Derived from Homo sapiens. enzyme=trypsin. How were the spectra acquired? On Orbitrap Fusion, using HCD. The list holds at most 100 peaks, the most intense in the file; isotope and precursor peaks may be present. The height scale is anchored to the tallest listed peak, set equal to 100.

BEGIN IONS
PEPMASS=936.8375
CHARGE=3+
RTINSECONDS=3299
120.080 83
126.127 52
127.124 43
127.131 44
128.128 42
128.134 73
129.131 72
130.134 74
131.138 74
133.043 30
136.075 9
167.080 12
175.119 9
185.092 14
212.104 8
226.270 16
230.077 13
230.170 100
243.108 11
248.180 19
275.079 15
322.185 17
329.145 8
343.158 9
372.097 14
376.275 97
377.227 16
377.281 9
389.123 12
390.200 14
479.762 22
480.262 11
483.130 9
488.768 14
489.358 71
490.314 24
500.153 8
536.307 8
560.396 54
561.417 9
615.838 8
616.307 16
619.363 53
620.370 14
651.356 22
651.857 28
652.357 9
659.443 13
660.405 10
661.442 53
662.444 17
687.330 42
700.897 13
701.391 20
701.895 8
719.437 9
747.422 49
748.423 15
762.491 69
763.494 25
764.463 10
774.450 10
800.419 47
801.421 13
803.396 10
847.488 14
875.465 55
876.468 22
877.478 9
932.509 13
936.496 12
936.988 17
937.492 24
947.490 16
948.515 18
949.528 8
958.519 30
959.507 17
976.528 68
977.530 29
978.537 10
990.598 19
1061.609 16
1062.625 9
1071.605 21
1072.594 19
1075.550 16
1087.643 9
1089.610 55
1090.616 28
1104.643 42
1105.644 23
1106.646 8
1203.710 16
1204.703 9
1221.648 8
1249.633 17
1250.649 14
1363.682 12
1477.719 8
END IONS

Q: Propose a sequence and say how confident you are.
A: [+229.1629]-FLEQQTLC[+57.0215]NNQVNDLTTALK[+229.1629] (confident, 99%)

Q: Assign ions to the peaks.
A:
376.275,y1
489.358,y2
560.396,y3
661.442,y4
762.491,y5
990.598,y7
1104.643,y8
1203.710,y9
619.363,b3
747.422,b4
976.528,b6
1089.610,b7
1249.633,b8
1363.682,b9
1477.719,b10
958.519,b6-H2O
959.507,b6-NH3
1071.605,b7-H2O
1072.594,b7-NH3
1061.609,a7
1221.648,a8
230.077,internal ND
243.108,internal NQ
275.079,internal C[+57.0215]N
329.145,internal VND
343.158,internal NDL
389.123,internal C[+57.0215]NN
120.080,imm(F)
133.043,imm(C(cam))
230.170,intact tag
126.127,tag reporter
127.124,tag reporter
127.131,tag reporter
128.128,tag reporter
128.134,tag reporter
129.131,tag reporter
130.134,tag reporter
131.138,tag reporter
377.281,y1 isotope
620.370,b3 isotope
662.444,y4 isotope
748.423,b4 isotope
763.494,y5 isotope
977.530,b6 isotope
978.537,b6 2nd isotope
1090.616,b7 isotope
1105.644,y8 isotope
1106.646,y8 2nd isotope

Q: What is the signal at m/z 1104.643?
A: Assignment for m/z 1104.643: y8, i.e. the last 8 residues (NDLTTALK), charge 1+.

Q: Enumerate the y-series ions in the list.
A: y1, y2, y3, y4, y5, y7, y8 and y9.

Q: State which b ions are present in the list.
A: b3, b4, b6, b7, b8, b9 and b10.

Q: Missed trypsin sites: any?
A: No site was missed.